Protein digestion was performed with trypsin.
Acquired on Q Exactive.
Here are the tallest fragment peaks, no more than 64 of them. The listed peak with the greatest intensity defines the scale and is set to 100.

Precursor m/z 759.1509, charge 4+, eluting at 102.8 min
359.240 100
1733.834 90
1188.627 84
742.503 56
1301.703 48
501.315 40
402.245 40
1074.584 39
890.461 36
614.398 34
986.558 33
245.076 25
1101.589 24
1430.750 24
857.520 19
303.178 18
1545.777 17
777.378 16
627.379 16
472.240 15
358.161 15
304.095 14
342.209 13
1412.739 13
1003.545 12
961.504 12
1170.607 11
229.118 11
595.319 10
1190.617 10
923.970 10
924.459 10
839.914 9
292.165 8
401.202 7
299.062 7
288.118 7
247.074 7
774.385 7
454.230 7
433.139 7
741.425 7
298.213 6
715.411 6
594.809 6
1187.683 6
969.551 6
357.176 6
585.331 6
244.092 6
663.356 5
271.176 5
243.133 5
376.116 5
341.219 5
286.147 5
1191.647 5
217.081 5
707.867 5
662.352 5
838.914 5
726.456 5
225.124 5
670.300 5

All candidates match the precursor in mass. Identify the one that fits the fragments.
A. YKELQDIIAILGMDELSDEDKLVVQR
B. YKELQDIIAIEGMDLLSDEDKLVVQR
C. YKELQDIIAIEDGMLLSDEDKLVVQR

Candidate A. The number of matched b and y ions is 21 for A, 19 for B and 19 for C.

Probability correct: 99%
Ions assigned: int(DE-CO) = 217.081, int(EL-H2O) = 225.124, int(DI) = 229.118, int(EL) = 243.133, int(QD) = 244.092, int(DE) = 245.076, int(MD) = 247.074, b2 = 292.165, int(IIA) = 298.213, y2 = 303.178, int(GMD) = 304.095, int(LQD) = 357.176, int(DEL) = 358.161, int(MDE) = 376.116, y3 = 402.245, int(GMDE) = 433.139, y4 = 501.315, b10-H2O++ = 585.331, y10++ = 594.809, y5 = 614.398, b5 = 662.352, b6 = 777.378, y14++ = 838.914, y7 = 857.520, b7 = 890.461, y16++ = 923.970, y8 = 986.558, b8 = 1003.545, b9 = 1074.584, y9 = 1101.589, y10-H2O = 1170.607, y10 = 1188.627, y11 = 1301.703, y12-H2O = 1412.739, y12 = 1430.750, y13 = 1545.777, y15 = 1733.834